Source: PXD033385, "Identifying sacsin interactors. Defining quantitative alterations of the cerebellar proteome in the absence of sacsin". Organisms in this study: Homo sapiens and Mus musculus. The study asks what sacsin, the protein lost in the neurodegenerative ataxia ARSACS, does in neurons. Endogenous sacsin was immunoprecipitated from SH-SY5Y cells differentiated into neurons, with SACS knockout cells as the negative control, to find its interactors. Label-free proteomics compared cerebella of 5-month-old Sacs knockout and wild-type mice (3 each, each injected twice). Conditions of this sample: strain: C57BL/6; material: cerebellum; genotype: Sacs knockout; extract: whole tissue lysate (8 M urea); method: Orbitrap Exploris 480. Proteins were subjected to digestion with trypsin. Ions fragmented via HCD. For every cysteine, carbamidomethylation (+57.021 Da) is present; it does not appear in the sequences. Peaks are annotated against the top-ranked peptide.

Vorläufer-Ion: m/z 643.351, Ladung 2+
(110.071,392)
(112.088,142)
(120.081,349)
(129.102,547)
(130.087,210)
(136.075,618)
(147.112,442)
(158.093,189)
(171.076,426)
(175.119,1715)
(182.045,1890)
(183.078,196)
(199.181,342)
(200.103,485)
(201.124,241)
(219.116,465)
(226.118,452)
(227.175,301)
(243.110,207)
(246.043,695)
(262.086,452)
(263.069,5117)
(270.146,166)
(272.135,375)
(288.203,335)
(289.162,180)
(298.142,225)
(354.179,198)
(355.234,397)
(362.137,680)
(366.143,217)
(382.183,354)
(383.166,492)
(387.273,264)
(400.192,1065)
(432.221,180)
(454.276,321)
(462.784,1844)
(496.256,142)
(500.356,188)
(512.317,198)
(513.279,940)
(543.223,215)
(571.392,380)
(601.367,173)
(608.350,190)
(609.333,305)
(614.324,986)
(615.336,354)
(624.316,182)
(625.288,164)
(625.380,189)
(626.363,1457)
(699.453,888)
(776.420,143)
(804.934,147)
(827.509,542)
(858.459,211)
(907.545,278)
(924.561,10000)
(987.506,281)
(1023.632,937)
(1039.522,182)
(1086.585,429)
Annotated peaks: imm(R-NH3) 112.088 | y1-NH3 158.093 | y1 175.119 | internal-QA 200.103 | internal-PQ 226.118 | b2-NH3 246.043 | b2 263.069 | y2 288.203 | b3-CH4SO 298.142 | internal-PQQ 354.179 | b3 362.137 | y3 387.273 | y8-NH3++ 454.276 | y8++ 462.784 | y4 500.356 | y9++ 512.317 | y5 571.392 | y6 699.453 | y7 827.509 | y8 924.561 | y9 1023.632
Putative peptide: N[+0.9840]M[+15.9949]VPQQALVIR (99%)
Mods: deamidation on N1 and oxidation on M2; Chemical formula: C55H96N16O17S; Monoisotopic mass: 1284.6860 Da; Intensity explained: 60%; Bonds covered: 9 of 10; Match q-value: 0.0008; Measured neutral mass: 1284.687 Da; Residues whose order the peaks leave open: N1-M2